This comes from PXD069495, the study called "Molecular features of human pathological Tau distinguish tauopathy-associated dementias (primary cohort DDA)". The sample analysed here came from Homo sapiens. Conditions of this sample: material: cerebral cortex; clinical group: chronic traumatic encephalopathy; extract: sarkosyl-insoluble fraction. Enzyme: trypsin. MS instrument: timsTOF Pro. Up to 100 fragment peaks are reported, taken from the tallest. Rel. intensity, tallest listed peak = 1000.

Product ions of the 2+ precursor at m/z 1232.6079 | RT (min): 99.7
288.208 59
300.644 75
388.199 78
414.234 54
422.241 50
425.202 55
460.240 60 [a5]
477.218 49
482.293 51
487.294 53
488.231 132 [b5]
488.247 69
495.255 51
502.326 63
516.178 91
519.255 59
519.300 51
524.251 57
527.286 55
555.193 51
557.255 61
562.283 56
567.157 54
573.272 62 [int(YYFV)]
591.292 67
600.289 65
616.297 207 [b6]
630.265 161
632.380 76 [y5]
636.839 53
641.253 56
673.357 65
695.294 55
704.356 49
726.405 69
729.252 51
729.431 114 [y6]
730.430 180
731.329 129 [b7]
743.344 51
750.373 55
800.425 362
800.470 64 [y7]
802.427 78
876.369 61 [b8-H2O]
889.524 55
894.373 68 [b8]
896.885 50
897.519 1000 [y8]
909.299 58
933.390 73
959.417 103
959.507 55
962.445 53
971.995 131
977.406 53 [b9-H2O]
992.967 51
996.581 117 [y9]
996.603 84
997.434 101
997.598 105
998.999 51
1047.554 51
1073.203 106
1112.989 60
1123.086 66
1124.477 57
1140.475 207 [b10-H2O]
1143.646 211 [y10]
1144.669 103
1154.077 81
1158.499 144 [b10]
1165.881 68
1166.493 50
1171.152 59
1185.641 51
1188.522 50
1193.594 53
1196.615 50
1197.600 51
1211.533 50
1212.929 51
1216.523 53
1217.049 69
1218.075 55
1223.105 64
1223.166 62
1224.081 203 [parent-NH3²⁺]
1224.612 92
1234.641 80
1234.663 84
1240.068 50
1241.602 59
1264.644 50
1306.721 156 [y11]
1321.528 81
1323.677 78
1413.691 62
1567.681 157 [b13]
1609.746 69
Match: ASTDLQDYTYYFVPAPWLSVK, almost certain, 99%
Mods: none
Molecular formula: C118H166N24O34
Calculated mass: 2463.1998 Da
Mass error: +0.6 ppm
Intensity explained: 36%
Cleavages seen: 11 of 20
Measured neutral mass: 2463.201 Da
Peptide ends: one end was not made by the enzyme